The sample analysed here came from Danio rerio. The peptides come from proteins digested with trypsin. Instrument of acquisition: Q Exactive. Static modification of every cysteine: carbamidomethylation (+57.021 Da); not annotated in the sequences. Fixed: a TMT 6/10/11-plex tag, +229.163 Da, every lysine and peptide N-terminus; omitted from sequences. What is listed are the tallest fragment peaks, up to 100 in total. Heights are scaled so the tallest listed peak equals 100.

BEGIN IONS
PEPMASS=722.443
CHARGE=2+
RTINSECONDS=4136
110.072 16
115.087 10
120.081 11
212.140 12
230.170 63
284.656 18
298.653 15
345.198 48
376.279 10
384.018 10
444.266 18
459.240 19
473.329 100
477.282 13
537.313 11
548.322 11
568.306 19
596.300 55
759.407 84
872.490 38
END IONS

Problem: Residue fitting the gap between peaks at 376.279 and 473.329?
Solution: Spacing 97.050 -> proline (P), residue mass 97.053.

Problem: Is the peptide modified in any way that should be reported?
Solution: No.

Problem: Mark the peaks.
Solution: y1 +K (376.279), y2 +P (473.329), b1 +D (345.198), b2 +V (444.266), b5 +LSD (759.407), b6 +L (872.490), intact tag (230.170)

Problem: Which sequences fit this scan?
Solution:
1. DVLSDLVPK [0.99]

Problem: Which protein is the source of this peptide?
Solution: Citrate synthase, mitochondrial (cs, Q7ZVY5), residues 37 to 45.

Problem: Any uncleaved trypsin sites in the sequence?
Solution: Zero.

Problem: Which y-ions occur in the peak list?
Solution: y1 and y2.